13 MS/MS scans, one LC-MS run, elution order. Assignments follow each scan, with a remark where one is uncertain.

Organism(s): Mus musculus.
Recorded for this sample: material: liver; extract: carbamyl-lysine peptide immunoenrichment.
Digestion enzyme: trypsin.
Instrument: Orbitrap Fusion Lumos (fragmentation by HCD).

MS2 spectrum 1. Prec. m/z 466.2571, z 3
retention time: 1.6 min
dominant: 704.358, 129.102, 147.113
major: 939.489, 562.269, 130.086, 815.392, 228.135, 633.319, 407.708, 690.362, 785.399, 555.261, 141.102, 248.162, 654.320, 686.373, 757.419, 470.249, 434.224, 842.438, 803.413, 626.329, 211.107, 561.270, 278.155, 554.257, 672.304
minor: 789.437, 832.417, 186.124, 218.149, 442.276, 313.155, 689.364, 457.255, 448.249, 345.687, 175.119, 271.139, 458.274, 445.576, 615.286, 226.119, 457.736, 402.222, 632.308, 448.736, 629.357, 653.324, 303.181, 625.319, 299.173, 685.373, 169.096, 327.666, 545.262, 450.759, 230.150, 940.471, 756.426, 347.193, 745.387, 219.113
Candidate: K[Carbamidomethyl]SGKPPLQNNEK
Estimated confidence: 80%
Other contenders: KSGK[Carbamidomethyl]PPLQNNEK (5%)
Interpreted peaks (top candidate): 129.10 (y1-H2O) | 147.11 (y1) | 939.49 (y8) | 130.09 (y1-NH3) | 470.25 (y8(2+)) | 842.44 (y7) | 313.16 (b3-NH3) | 458.27 (b4) | 632.31 (y5) | 745.39 (y6)

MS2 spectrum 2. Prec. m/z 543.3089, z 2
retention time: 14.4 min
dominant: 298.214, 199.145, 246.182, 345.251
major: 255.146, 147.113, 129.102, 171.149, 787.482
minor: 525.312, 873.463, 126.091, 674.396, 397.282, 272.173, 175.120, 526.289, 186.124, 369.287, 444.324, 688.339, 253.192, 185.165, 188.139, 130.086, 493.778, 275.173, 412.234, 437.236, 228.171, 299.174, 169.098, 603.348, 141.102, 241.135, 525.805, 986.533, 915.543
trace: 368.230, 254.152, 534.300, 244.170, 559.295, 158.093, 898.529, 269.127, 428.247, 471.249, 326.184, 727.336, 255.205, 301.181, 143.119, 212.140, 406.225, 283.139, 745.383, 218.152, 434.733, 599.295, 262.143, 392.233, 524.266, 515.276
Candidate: VLK[Carbamidomethyl]EFHGAK
Estimated confidence: 75%
Interpreted peaks: 147.11 (y1) | 129.10 (y1-H2O) | 873.46 (y7) | 674.40 (b5) | 688.34 (y6) | 185.17 (a2) | 130.09 (y1-NH3) | 493.78 (y8(2+)) | 275.17 (y3) | 412.23 (y4) | 437.24 (y7(2+)) | 986.53 (y8) | 534.30 (precursor-H2O(2+)) | 559.30 (y5) | 406.23 (b6(2+)) | 218.15 (y2) | 434.73 (b7(2+))

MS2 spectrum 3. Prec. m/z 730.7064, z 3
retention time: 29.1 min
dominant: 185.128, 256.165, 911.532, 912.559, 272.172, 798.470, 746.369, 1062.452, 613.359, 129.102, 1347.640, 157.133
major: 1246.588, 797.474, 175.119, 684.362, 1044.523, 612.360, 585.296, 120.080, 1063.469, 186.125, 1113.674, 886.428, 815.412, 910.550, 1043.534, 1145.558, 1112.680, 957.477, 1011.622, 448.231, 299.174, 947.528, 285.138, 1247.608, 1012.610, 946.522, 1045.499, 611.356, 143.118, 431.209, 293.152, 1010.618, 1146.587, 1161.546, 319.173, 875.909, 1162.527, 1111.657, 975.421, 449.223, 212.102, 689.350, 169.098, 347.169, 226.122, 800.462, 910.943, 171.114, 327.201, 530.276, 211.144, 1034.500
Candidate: IAVISGC[Carbamidomethyl]KNTTSAAMVHC[Carbamidomethyl]LR selected as M+1
Estimated confidence: 98%
Interpreted peaks: 185.13 (b2) | 157.13 (a2) | 1246.59 (y11) | 175.12 (y1) | 684.36 (y5) | 1044.52 (y9) | 585.30 (y4) | 886.43 (y7) | 815.41 (y6) | 1145.56 (y10) | 957.48 (y8) | 448.23 (y3) | 431.21 (y3-NH3) | 293.15 (y4(2+))

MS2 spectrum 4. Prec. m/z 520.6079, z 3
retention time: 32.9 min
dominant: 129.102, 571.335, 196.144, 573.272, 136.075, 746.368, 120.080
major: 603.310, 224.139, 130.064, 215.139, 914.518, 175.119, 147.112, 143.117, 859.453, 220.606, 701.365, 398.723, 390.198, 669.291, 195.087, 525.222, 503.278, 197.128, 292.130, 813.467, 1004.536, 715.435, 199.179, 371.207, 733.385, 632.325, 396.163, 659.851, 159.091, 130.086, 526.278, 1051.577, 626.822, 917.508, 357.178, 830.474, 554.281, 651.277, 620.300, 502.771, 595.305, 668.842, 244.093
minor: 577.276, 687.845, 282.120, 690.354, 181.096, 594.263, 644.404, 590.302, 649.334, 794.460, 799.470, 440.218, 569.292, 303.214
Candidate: no peptide assigned

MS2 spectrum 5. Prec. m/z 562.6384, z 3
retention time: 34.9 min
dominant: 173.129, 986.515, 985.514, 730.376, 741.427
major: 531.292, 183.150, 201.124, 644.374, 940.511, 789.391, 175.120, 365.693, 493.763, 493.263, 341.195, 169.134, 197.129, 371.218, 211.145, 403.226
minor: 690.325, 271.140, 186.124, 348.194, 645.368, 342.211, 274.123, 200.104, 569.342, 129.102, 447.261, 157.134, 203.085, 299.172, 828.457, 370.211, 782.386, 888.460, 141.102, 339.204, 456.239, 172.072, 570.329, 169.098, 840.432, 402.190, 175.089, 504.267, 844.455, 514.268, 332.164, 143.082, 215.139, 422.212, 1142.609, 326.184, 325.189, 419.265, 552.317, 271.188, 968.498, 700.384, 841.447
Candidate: NGVK[Carbamidomethyl]IMGTSPLQIDR
Estimated confidence: 75%
Interpreted peaks: 986.52 (y9) | 741.43 (y6) | 531.29 (y4) | 644.37 (y5) | 175.12 (y1) | 493.76 (y9(2+)) | 371.22 (y6(2+)) | 403.23 (y3) | 271.14 (b3) | 569.34 (b5) | 828.46 (y7) | 339.20 (int PLQ) | 172.07 (b2) | 840.43 (b8-H2O) | 514.27 (y4-NH3) | 552.32 (b5-NH3) | 700.38 (b6)

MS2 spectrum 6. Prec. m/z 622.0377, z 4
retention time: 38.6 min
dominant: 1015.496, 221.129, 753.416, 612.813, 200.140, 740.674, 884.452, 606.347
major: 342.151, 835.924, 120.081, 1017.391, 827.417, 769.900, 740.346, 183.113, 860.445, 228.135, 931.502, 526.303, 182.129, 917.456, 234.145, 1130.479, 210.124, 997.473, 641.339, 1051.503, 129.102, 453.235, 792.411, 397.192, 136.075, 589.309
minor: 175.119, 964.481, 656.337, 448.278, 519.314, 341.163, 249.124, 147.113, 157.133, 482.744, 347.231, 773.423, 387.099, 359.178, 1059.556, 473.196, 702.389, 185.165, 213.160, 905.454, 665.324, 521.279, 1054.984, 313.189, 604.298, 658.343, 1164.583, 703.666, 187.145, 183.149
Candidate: TFQDC[Carbamidomethyl]YSSK[Carbamidomethyl]FLSHWDHITR
Estimated confidence: 75%
Interpreted peaks: 221.13 (a2) | 835.92 (y13(2+)) | 120.08 (immonium F) | 827.42 (y6) | 526.30 (y4) | 917.46 (y14(2+)) | 997.47 (y15(2+)) | 641.34 (y5) | 1051.50 (y8) | 792.41 (y12(2+)) | 136.08 (immonium Y) | 175.12 (y1) | 964.48 (y7) | 656.34 (y10(2+)) | 249.12 (b2) | 482.74 (y7(2+)) | 359.18 (b3-H2O) | 665.32 (y15(3+)) | 1054.98 (y16(2+)) | 1164.58 (y9) | 703.67 (y16(3+))

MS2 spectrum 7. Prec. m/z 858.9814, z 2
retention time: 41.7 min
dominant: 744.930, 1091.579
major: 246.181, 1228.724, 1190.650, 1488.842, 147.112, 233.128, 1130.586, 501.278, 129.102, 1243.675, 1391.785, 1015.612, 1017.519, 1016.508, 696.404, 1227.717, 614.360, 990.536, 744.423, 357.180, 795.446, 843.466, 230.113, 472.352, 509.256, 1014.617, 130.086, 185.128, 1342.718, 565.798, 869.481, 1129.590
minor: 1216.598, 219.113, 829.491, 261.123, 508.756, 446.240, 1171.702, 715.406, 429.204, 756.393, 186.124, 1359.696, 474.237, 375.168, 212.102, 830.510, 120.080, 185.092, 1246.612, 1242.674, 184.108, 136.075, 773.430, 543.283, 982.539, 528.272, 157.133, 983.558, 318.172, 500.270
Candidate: GATPYGGVK[Carbamidomethyl]LEDLIVK
Estimated confidence: 75%
Interpreted peaks: 246.18 (y2) | 147.11 (y1) | 1130.59 (b11) | 501.28 (b10(2+)) | 129.10 (y1-H2O) | 1227.72 (y11) | 614.36 (y11(2+)) | 744.42 (y13(2+)) | 230.11 (b3) | 472.35 (y4) | 1014.62 (y8) | 130.09 (y1-NH3) | 565.80 (b11(2+)) | 829.49 (y7) | 474.24 (int PYGGV) | 375.17 (int PYGG) | 212.10 (b3-H2O) | 136.08 (immonium Y)

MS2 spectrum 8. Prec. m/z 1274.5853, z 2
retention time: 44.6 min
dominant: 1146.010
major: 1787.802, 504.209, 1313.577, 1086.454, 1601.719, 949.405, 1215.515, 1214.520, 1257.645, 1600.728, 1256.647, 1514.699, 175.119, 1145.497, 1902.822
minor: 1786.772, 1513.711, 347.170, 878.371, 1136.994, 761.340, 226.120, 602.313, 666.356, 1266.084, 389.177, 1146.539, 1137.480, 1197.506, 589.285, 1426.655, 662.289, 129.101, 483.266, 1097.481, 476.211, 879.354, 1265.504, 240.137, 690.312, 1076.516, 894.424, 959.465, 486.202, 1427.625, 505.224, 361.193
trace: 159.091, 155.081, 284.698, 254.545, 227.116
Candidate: KEPGAYDWSSIVQHAC[Carbamidomethyl]ELEGDR selected as M+1
Estimated confidence: 98%
Interpreted peaks: 504.21 (int PGAYD) | 1313.58 (y11) | 1086.45 (y9) | 1601.72 (y14 iso1) | 949.41 (y8) | 1215.52 (y10 iso1) | 1214.52 (y10) | 1600.73 (y14) | 175.12 (y1) | 1145.50 (y20(2+)) | 1513.71 (y13) | 347.17 (y3) | 878.37 (y7) | 1136.99 (y20-NH3(2+)) | 761.34 (b7) | 226.12 (int PGA) | 1197.51 (y10-NH3) | 589.29 (y5) | 1426.66 (y12) | 476.21 (y4) | 240.14 (b2-H2O) | 159.09 (immonium W)

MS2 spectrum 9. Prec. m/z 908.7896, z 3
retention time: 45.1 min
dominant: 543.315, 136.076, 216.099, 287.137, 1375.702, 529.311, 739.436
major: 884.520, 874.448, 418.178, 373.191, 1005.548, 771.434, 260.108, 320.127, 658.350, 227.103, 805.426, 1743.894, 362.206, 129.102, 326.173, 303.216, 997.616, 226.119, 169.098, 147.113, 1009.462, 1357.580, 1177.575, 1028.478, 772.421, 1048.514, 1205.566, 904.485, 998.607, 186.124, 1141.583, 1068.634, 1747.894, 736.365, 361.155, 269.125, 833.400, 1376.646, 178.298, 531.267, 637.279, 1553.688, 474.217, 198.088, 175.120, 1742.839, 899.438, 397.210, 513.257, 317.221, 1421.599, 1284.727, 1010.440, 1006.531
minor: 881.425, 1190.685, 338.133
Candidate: SSYATC[Carbamidomethyl]VLVSEENTN[Deamidated]AIIIEPEKR
Estimated confidence: 60%
Other contenders: SSYATC[Carbamidomethyl]VLVSEENTNAIIIEPEKR selected as M+1 (20%); SSYATC[Carbamidomethyl]VLVSEEN[Deamidated]TNAIIIEPEKR (5%)
Interpreted peaks (top candidate): 136.08 (immonium Y) | 529.31 (y4) | 884.52 (y7) | 373.19 (int C[Carbamidomethyl]VL) | 771.43 (y6) | 320.13 (b3-H2O) | 658.35 (y5) | 1743.89 (y15) | 303.22 (y2) | 997.62 (y8) | 1068.63 (y9) | 361.16 (int TC[Carbamidomethyl]V) | 175.12 (y1) | 1284.73 (y11) | 338.13 (b3)

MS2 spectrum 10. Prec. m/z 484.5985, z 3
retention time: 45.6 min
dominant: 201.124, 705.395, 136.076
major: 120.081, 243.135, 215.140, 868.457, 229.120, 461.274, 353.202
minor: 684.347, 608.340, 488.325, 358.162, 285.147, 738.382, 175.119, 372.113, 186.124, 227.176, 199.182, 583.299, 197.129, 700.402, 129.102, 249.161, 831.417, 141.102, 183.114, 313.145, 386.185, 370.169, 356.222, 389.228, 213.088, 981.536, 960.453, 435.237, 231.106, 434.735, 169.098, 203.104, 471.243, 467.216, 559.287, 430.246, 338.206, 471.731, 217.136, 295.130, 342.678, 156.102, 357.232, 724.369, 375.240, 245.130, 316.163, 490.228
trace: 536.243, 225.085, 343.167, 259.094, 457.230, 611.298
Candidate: DLELLYPFK[Carbamidomethyl]EK
Estimated confidence: 65%
Other contenders: DLELLYPFKEK[Carbamidomethyl] (10%)
Interpreted peaks (top candidate): 201.12 (a2) | 705.40 (y5) | 136.08 (immonium Y) | 120.08 (immonium F) | 243.14 (int LE) | 215.14 (int LE-CO) | 868.46 (y6) | 229.12 (b2) | 461.27 (y3) | 353.20 (y5(2+)) | 608.34 (y4) | 358.16 (b3) | 227.18 (int LL) | 199.18 (int LL-CO) | 129.10 (y1-H2O) | 356.22 (int LEL) | 981.54 (y7) | 435.24 (y6(2+) iso1) | 434.74 (y6(2+)) | 471.24 (b4) | 559.29 (int PFK[Carbamidomethyl]E) | 430.25 (int PFK[Carbamidomethyl]) | 338.21 (int LEL-H2O) | 217.14 (int PF-CO) | 245.13 (int PF)

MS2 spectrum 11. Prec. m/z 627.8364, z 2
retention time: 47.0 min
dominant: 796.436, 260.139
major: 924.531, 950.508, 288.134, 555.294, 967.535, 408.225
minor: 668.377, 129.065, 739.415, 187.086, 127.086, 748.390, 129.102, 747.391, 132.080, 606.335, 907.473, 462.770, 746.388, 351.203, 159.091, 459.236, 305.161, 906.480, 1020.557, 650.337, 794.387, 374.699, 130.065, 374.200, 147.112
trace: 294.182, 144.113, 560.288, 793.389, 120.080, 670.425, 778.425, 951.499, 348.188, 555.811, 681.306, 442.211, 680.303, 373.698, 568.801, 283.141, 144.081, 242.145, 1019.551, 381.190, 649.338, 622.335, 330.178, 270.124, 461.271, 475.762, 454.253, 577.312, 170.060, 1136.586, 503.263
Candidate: TWK[Carbamyl]GAIFGGFK
Estimated confidence: 90%
Interpreted peaks: 796.44 (y8) | 260.14 (a2) | 950.51 (y9-NH3) | 288.13 (b2) | 555.29 (y5) | 967.54 (y9) | 408.23 (y4) | 668.38 (y6) | 129.07 (int GA) | 739.42 (y7) | 129.10 (y1-H2O) | 351.20 (y3) | 159.09 (immonium W) | 459.24 (b3) | 147.11 (y1) | 294.18 (y2) | 120.08 (immonium F) | 442.21 (b3-NH3) | 568.80 (y10-NH3(2+)) | 270.12 (b2-H2O) | 475.76 (y9-NH3(2+)) | 577.31 (y10(2+)) | 1136.59 (y10-NH3)

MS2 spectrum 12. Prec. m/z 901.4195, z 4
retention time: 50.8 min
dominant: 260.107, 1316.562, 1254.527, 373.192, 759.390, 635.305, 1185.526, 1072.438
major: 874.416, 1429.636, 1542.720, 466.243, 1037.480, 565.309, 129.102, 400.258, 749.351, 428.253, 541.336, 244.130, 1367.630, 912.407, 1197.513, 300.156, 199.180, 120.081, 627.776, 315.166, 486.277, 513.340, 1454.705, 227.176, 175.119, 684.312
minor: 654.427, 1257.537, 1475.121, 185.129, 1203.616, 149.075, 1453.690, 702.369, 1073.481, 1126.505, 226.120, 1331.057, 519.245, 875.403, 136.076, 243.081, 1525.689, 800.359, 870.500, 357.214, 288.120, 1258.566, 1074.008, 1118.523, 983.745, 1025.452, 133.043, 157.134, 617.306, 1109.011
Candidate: KDAILLTDAFDFSDHC[Carbamidomethyl]LNSALGC[Carbamidomethyl]YDGHVYQR selected as M+1
Estimated confidence: 99%
Interpreted peaks: 1254.53 (y10) | 759.39 (y6) | 874.42 (y7) | 466.24 (y3) | 1037.48 (y8) | 565.31 (y4) | 400.26 (a4) | 428.25 (b4) | 541.34 (b5) | 244.13 (b2) | 1367.63 (y11) | 1197.51 (y9) | 300.16 (int DAI) | 199.18 (int IL-CO) | 120.08 (immonium F) | 627.78 (y10(2+)) | 315.17 (b3) | 513.34 (a5) | 227.18 (int IL) | 175.12 (y1) | 684.31 (y11(2+)) | 654.43 (b6) | 1257.54 (y21(2+)) | 185.13 (int AI) | 1203.62 (b11) | 702.37 (y5) | 1126.51 (y19(2+)) | 226.12 (b2-H2O) | 1331.06 (y22(2+)) | 519.25 (y8(2+)) | 136.08 (immonium Y) | 1525.69 (y13) | 800.36 (y20(3+)) | 870.50 (b8) | 288.12 (int TDA) | 1074.01 (b19-NH3(2+)) | 1025.45 (y17(2+)) | 133.04 (immonium C(cam)) | 157.13 (int AI-CO) | 1109.01 (b20-H2O(2+))

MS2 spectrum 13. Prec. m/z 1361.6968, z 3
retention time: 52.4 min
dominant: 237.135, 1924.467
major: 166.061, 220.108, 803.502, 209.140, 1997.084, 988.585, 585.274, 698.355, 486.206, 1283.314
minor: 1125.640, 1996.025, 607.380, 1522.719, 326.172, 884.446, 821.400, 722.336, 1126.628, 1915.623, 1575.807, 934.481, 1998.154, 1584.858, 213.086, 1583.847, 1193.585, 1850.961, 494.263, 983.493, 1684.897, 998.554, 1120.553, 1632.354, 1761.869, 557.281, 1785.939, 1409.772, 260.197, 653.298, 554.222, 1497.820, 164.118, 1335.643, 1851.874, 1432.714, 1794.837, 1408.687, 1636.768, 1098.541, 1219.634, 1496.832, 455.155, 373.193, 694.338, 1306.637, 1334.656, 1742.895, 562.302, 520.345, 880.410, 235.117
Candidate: VHPDLC[Carbamidomethyl]VIWVDAHTDIN[Deamidated]TPLTTSSGNLHGQPVSFLLK
Estimated confidence: 50%
Other contenders: VHPDLC[Carbamidomethyl]VIWVDAHTDINTPLTTSSGNLHGQPVSFLLK selected as M+1 (40%)
Interpreted peaks (top candidate): 237.14 (b2) | 803.50 (y7) | 209.14 (a2) | 988.59 (y9) | 585.27 (int PDLC[Carbamidomethyl]V) | 698.36 (int PDLC[Carbamidomethyl]VI) | 1125.64 (y10) | 607.38 (y5) | 326.17 (int PDL) | 821.40 (b7) | 722.34 (b6) | 934.48 (b8) | 1584.86 (y15 iso1) | 1583.85 (y15) | 1684.90 (y16) | 998.55 (y19(2+)) | 1120.55 (b9) | 1785.94 (y17) | 1409.77 (y13) | 260.20 (y2) | 1432.71 (y27(2+)) | 1219.63 (b10) | 1496.83 (y14) | 373.19 (int LC[Carbamidomethyl]V) | 694.34 (b12-H2O(2+)) | 1334.66 (b11) | 562.30 (b5) | 520.35 (y4)